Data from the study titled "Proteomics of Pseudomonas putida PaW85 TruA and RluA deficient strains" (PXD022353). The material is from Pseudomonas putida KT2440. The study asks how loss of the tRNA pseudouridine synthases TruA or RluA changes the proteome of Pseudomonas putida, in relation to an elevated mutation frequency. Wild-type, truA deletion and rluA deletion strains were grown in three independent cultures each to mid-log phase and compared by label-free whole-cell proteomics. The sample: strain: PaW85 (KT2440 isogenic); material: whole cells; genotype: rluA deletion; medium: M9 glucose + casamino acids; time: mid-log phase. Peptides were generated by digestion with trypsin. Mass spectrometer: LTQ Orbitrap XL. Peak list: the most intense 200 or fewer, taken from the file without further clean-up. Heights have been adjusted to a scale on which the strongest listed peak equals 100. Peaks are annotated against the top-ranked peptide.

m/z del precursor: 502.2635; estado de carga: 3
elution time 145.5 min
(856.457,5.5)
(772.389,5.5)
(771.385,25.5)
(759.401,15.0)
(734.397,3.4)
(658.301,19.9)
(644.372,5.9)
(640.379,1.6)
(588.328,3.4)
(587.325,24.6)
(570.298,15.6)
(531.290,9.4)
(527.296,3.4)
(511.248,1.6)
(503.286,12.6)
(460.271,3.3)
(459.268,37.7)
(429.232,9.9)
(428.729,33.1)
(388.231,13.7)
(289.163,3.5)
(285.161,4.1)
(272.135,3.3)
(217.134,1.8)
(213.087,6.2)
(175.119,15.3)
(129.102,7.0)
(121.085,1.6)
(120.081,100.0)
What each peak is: 120.081 imm(F) | 121.085 imm(F) iso1 | 175.119 y1 | 272.135 y2-NH3 | 289.163 y2 | 388.231 y3 | 459.268 y4 | 460.271 y4 iso1 | 503.286 int. LEIF | 511.248 b5-H2O | 570.298 y5-NH3 | 587.325 y5 | 588.328 y5 iso1 | 658.301 b6 | 734.397 y6 | 771.385 b7 | 772.389 b7 iso1
Rank 1: DGDKLEIFQAVNR [99%]
Modifications: none; Chemical formula: C65H105N19O22; Monoisotopic mass: 1503.7682 Da; Precursor error: +0.3 ppm; Matched intensity: 74%; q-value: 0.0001; From protein: Lipoprotein (PP_5304, Q88C79); Species: Pseudomonas putida; Observed mass: 1503.769 Da; Order taken from the database: D1-E6